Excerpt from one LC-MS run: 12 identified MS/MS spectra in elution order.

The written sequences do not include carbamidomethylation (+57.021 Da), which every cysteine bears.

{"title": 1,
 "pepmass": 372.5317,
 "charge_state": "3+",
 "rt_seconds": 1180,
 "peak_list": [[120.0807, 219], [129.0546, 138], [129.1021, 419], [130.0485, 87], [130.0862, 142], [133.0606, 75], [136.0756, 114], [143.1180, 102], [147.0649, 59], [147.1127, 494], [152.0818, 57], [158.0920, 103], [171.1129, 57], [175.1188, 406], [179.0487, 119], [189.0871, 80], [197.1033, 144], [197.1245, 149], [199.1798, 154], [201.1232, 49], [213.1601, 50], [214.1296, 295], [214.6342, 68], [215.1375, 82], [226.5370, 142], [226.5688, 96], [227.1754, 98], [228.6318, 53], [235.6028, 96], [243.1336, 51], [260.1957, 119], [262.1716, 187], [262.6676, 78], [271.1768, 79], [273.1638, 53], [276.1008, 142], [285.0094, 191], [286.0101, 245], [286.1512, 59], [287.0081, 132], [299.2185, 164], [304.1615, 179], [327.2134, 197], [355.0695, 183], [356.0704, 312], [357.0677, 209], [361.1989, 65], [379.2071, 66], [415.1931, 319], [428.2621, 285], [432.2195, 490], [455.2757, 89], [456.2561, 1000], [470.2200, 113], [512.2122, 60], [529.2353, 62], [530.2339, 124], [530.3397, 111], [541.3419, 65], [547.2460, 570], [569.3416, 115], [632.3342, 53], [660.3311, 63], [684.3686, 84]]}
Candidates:
* GRIEIDQER (99%)
Formula: C45H78N16O17
Precursor mass error: +0.2 ppm
Annotation: 456.2561 b4, 547.2460 y4, 432.2195 y3, 175.1188 y1, 415.1931 y3-NH3, 214.1296 b2, 428.2621 a4, 327.2134 b3, 304.1615 y2, 299.2185 a3, 197.1033 b2-NH3, 569.3416 b5, 158.0920 y1-NH3, 684.3686 b6, 215.1375 internal IE-CO, 541.3419 a5, 660.3311 y5, 529.2353 y4-H2O, 286.1512 y2-H2O, 228.6318 b4^2+, 243.1336 internal IE

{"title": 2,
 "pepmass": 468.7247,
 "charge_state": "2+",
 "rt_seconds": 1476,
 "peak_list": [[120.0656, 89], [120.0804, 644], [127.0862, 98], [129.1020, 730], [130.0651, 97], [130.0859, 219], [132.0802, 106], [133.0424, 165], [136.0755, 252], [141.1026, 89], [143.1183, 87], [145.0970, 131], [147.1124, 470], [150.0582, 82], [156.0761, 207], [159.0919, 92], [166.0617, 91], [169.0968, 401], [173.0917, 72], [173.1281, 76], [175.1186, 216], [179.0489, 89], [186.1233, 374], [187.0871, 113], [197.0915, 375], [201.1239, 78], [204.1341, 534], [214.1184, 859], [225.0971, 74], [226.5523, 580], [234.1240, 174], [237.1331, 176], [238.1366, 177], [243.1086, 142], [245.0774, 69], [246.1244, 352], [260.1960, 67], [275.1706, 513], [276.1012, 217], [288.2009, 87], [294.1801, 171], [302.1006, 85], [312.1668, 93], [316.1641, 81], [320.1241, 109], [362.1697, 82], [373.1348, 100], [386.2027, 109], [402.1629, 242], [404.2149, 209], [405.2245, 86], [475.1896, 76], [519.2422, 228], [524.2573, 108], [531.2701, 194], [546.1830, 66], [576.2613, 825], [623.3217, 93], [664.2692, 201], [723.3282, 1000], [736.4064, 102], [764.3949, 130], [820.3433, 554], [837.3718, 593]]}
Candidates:
* VNFGDEAGK (99%)
Formula: C40H61N11O15
Precursor mass error: -0.0 ppm
Annotation: 723.3282 y7, 214.1184 b2, 576.2613 y6, 129.1020 y1-H2O, 120.0804 immonium F, 837.3718 y8, 820.3433 y8-NH3, 204.1341 y2, 275.1706 y3, 147.1124 y1, 197.0915 b2-NH3, 186.1233 a2, 519.2422 y5, 130.0859 y1-NH3, 404.2149 y4, 386.2027 y4-H2O, 320.1241 internal FGD, 373.1348 internal GDEA, 302.1006 internal GDE, 362.1697 y7^2+, 245.0774 internal DE

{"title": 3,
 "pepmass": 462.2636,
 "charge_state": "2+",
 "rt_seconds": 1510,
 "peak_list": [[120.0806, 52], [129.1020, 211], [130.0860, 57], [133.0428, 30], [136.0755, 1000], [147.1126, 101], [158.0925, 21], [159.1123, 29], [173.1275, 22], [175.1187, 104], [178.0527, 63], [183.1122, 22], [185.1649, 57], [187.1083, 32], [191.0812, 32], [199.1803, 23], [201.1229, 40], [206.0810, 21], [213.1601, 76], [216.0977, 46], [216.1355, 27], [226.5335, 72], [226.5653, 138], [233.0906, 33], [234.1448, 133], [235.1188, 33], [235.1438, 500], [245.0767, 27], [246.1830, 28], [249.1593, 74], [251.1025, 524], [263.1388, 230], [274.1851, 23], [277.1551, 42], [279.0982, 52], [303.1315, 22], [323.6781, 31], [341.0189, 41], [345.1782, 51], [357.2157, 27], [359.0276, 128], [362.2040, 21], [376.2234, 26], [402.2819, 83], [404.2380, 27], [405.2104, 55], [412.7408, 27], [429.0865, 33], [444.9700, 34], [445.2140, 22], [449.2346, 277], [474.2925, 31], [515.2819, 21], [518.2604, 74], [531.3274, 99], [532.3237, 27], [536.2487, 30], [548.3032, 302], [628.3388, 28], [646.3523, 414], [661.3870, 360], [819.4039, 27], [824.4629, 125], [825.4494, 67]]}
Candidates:
* VYIVSQSK (99%)
Formula: C42H70N10O13
Precursor mass error: +0.3 ppm
Annotation: 136.0755 immonium Y, 235.1438 a2, 661.3870 y6, 548.3032 y5, 449.2346 y4, 263.1388 b2, 129.1020 y1-H2O, 234.1448 y2, 147.1126 y1, 213.1601 internal IV, 249.1593 internal YI-CO, 185.1649 internal IV-CO, 130.0860 y1-NH3, 345.1782 y3-NH3, 216.0977 internal SQ, 277.1551 internal YI, 187.1083 internal VS, 159.1123 internal VS-CO, 216.1355 y2-H2O, 376.2234 b3, 303.1315 internal SQS, 362.2040 y3

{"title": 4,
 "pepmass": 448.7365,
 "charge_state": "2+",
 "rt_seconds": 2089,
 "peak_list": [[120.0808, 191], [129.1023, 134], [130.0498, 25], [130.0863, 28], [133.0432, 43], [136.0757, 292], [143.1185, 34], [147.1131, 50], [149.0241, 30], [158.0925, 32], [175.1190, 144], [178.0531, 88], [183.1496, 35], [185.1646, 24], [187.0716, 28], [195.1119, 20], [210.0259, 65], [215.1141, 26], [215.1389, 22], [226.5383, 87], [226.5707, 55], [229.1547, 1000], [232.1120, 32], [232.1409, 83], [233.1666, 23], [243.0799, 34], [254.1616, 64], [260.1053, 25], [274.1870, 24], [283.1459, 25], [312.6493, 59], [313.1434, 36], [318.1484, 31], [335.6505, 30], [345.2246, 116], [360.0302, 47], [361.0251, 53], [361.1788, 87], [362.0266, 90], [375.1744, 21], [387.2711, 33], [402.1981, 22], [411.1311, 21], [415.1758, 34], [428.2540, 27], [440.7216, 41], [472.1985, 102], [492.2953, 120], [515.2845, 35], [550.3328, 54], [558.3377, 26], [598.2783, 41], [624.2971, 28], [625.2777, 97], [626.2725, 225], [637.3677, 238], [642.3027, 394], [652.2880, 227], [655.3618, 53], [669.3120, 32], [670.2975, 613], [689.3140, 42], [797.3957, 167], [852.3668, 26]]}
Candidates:
* VCSYLVR (99%)
Formula: C39H65N11O11S
Precursor mass error: -0.1 ppm
Annotation: 136.0757 immonium Y, 637.3677 y5, 797.3957 y6, 175.1190 y1, 550.3328 y4, 133.0432 immonium C(cam), 387.2711 y3, 232.1120 a2, 158.0925 y1-NH3, 260.1053 b2, 274.1870 y2

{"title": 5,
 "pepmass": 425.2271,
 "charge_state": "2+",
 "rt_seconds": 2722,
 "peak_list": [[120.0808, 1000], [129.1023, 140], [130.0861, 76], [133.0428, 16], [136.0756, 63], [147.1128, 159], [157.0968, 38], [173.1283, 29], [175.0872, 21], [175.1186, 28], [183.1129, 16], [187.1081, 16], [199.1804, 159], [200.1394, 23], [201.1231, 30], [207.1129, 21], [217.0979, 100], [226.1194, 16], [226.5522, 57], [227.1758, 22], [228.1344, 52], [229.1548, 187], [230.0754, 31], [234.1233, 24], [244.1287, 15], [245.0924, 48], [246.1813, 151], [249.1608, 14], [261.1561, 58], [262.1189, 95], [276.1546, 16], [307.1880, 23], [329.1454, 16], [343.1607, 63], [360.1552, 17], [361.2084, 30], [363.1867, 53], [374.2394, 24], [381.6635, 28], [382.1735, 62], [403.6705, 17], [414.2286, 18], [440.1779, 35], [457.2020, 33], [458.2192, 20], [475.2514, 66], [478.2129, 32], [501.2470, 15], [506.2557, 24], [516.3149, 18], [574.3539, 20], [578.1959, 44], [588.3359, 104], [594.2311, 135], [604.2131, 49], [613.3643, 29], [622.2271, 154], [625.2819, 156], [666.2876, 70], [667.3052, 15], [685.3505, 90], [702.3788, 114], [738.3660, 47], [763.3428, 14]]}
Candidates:
* FNLNDVK (99%)
Formula: C38H60N10O12
Precursor mass error: +0.5 ppm
Annotation: 120.0808 immonium F, 229.1548 y2-NH3, 147.1128 y1, 246.1813 y2, 129.1023 y1-H2O, 702.3788 y6, 588.3359 y5, 262.1189 b2, 685.3505 y6-NH3, 130.0861 y1-NH3, 475.2514 y4, 343.1607 internal LND, 228.1344 internal NL, 245.0924 b2-NH3, 457.2020 internal NLND, 230.0754 internal ND, 361.2084 y3, 234.1233 a2, 200.1394 internal NL-CO, 329.1454 internal NDV

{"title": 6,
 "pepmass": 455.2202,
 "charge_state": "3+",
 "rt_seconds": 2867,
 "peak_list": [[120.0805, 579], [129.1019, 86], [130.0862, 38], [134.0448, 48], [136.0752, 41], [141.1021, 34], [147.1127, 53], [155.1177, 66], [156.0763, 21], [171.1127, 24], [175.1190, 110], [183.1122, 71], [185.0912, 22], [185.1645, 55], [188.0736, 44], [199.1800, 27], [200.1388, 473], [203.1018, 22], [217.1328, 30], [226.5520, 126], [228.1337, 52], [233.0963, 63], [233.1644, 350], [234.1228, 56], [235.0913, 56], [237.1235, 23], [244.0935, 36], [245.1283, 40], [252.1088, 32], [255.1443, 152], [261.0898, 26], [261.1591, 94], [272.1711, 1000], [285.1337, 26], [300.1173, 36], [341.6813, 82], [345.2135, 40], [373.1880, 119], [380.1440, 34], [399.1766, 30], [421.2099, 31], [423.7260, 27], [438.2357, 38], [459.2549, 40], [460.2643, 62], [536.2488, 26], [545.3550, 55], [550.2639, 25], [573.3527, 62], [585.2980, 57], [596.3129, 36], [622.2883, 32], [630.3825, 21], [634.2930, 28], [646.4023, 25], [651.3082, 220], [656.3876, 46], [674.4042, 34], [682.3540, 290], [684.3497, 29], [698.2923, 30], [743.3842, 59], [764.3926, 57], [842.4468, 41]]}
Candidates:
* MENFVFHNPTK (99%)
Formula: C62H90N16O17S
Precursor mass error: -0.2 ppm
Annotation: 120.0805 immonium F, 129.1019 y1-H2O, 233.0963 a2, 743.3842 y6, 147.1127 y1, 842.4468 y7, 345.2135 y3, 459.2549 y4, 130.0862 y1-NH3, 596.3129 y5, 261.0898 b2

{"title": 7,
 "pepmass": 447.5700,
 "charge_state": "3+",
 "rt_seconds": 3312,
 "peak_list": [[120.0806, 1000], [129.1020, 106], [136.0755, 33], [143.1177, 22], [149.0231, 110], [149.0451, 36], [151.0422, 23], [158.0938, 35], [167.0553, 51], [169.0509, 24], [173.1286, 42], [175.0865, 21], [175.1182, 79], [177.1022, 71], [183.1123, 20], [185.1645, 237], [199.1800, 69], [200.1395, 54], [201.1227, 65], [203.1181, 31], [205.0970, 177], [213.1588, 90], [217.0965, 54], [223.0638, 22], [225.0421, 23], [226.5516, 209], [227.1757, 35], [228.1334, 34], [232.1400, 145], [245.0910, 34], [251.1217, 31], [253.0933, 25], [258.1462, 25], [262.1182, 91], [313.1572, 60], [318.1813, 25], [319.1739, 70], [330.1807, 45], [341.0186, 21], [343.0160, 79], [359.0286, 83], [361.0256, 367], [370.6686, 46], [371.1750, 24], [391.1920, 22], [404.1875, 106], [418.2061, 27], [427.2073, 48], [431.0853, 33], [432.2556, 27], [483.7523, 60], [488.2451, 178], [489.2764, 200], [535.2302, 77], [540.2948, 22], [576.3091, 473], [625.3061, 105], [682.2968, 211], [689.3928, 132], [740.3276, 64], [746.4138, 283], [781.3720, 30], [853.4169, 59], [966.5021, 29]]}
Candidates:
* FNILLDHPSER (99%)
Formula: C60H93N17O18
Precursor mass error: -0.2 ppm
Annotation: 120.0806 immonium F, 488.2451 y4, 625.3061 y5, 262.1182 b2, 175.1182 y1, 740.3276 y6, 483.7523 y8^2+, 313.1572 y5^2+, 853.4169 y7, 427.2073 y7^2+, 370.6686 y6^2+, 158.0938 y1-NH3, 245.0910 b2-NH3, 966.5021 y8, 418.2061 y7-H2O^2+, 540.2948 y9^2+, 391.1920 y3

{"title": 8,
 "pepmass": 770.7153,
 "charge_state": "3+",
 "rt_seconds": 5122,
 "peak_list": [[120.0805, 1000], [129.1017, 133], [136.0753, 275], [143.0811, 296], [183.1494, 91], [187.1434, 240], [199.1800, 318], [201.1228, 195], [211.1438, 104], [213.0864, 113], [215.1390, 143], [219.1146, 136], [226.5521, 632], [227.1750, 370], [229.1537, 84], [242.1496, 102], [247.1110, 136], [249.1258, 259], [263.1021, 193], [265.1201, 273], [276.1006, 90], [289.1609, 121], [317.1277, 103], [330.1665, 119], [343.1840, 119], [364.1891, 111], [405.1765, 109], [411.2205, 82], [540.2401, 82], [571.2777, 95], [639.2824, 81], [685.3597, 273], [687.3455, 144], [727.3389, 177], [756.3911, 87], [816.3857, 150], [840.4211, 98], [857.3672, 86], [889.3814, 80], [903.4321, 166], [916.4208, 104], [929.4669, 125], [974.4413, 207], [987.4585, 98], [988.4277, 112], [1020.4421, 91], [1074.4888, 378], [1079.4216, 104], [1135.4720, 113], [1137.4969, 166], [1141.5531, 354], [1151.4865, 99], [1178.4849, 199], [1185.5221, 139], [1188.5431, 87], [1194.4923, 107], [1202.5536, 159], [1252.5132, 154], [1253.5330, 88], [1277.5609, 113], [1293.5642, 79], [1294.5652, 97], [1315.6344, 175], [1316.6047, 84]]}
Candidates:
* CGVPLAEIVTEPDIESPEQAR (90%)
Formula: C98H160N26O36S
Precursor mass error: +1.4 ppm
Annotation: 1141.5531 y10, 727.3389 b7, 816.3857 y7, 687.3455 y6, 929.4669 y8, 317.1277 b3, 840.4211 b8, 571.2777 y10^2+
Further peaks fit a co-eluting peptide: ILLQSAGTWYFDK, charge 2, m/z 771.40; its peaks: 227.1750 b2, 916.4208 y7, 987.4585 y8, 1074.4888 y9, 1202.5536 y10, 1315.6344 y11

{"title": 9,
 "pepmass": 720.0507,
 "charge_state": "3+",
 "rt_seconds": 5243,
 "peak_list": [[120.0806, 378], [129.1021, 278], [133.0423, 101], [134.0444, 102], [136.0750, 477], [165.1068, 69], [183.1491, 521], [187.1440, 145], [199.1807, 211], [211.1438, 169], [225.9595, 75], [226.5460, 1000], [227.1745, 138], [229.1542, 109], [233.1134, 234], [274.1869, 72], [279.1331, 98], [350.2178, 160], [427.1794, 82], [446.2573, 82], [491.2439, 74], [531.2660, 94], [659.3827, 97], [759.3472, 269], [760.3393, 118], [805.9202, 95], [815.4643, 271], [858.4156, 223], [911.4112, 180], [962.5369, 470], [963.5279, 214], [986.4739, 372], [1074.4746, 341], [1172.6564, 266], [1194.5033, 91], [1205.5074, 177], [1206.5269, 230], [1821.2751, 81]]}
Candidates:
* LVHMYDVQPIFGVNVALDK (90%)
Formula: C100H156N24O27S
Precursor mass error: +0.5 ppm
Annotation: 136.0750 immonium Y, 962.5369 y9, 120.0806 immonium F, 986.4739 b8, 129.1021 y1-H2O, 815.4643 y8, 759.3472 b6, 1172.6564 y11, 858.4156 b7, 350.2178 b3, 659.3827 y6, 446.2573 y4

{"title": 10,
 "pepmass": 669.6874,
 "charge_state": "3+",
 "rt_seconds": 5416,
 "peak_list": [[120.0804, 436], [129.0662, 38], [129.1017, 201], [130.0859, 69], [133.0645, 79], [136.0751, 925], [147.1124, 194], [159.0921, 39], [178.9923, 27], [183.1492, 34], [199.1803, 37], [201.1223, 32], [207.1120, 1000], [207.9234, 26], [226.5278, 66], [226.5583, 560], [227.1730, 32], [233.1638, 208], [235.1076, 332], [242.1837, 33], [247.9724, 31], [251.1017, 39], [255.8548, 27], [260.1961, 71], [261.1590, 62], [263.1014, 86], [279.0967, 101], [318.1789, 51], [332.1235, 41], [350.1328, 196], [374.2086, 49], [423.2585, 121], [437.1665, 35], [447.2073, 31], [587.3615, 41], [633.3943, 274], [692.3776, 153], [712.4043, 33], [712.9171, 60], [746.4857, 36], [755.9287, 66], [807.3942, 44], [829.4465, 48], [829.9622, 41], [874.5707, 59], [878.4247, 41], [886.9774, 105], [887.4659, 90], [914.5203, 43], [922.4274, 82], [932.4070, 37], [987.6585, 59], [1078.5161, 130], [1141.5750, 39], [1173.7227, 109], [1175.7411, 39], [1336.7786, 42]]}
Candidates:
* AYDFSSYGEIKIPIYLK (99%)
Formula: C97H143N19O27
Precursor mass error: +0.1 ppm
Annotation: 207.1120 a2, 136.0751 immonium Y, 120.0804 immonium F, 235.1076 b2, 633.3943 y5, 129.1017 y1-H2O, 350.1328 b3, 147.1124 y1, 423.2585 y3, 1173.7227 y10, 886.9774 y15^2+, 279.0967 internal YD, 263.1014 internal DF, 260.1961 y2, 130.0859 y1-NH3, 755.9287 y13^2+, 874.5707 y7, 987.6585 y8, 374.2086 internal PIY, 1336.7786 y11, 587.3615 y10^2+, 332.1235 b3-H2O, 251.1017 internal SY, 746.4857 y6, 437.1665 internal DFSS, 242.1837 y2-H2O, 712.4043 y12^2+
Further peaks fit a co-eluting peptide: LFGVDDPWYVK, charge 2, m/z 669.84; its peaks: 261.1590 b2, 318.1789 b3, 692.3776 y5, 922.4274 y7, 1078.5161 y9

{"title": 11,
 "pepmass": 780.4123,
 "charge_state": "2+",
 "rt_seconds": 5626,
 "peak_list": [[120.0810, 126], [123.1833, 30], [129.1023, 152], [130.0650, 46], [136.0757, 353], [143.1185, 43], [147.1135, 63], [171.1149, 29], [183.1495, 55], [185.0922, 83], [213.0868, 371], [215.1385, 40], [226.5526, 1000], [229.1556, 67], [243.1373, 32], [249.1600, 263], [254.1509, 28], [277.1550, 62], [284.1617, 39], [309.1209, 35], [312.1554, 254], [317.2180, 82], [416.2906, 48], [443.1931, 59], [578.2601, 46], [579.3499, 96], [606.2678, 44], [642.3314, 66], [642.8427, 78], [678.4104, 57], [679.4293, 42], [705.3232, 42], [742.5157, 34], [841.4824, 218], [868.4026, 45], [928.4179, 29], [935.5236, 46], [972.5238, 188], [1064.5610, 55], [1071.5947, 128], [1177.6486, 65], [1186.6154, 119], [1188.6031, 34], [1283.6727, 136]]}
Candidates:
* IYPDVMYVYVGLK (99%)
Formula: C76H114N14O19S
Precursor mass error: -0.3 ppm
Annotation: 136.0757 immonium Y, 249.1600 a2, 312.1554 internal PDV, 841.4824 y7, 972.5238 y8, 129.1023 y1-H2O, 1283.6727 y11, 1071.5947 y9, 1186.6154 y10, 579.3499 y5, 317.2180 y3, 642.3314 y11^2+, 147.1135 y1, 277.1550 b2, 443.1931 internal PDVM, 678.4104 y6, 416.2906 y4, 705.3232 internal PDVMYV

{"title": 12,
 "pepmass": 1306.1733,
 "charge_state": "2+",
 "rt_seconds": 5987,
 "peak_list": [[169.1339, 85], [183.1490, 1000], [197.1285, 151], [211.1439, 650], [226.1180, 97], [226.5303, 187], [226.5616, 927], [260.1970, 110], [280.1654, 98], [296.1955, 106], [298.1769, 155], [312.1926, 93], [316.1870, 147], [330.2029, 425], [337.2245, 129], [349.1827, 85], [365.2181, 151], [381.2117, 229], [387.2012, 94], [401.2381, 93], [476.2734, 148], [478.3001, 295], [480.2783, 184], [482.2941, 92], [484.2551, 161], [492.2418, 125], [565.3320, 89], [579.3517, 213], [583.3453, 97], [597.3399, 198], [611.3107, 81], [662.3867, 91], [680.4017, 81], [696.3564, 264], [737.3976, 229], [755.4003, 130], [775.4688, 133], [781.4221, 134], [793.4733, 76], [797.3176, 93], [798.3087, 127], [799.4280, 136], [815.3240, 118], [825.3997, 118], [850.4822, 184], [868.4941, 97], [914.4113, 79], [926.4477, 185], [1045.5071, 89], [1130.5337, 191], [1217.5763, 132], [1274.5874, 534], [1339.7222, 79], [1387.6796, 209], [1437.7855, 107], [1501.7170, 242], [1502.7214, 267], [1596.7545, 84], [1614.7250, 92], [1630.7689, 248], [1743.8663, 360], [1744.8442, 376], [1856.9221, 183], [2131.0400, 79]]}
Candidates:
* IGTPISWIIENLGSGFTEGYSELK (99%)
Formula: C120H183N27O38
Precursor mass error: +3.9 ppm
Annotation: 1274.5874 y12, 1743.8663 y16, 1502.7214 y14 M+1, 696.3564 y6, 1630.7689 y15, 1501.7170 y14, 737.3976 b7-H2O, 1387.6796 y13, 597.3399 internal PISWI, 1130.5337 y10, 926.4477 y8, 850.4822 b8-H2O, 1856.9221 y17, 484.2551 internal PISW, 298.1769 internal PIS, 476.2734 y4, 1217.5763 y11, 755.4003 b7, 825.3997 y7, 260.1970 y2, 280.1654 internal PIS-H2O, 868.4941 b8, 387.2012 internal ISW, 312.1926 internal TPI, 482.2941 b5

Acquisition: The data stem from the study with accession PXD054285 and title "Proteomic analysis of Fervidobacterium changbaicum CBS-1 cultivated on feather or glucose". This sample is of Fervidobacterium changbaicum origin. Sample details: strain: CBS-1; genome: CP026721. Protein cleavage by trypsin. The spectra were recorded on Orbitrap Exploris 480.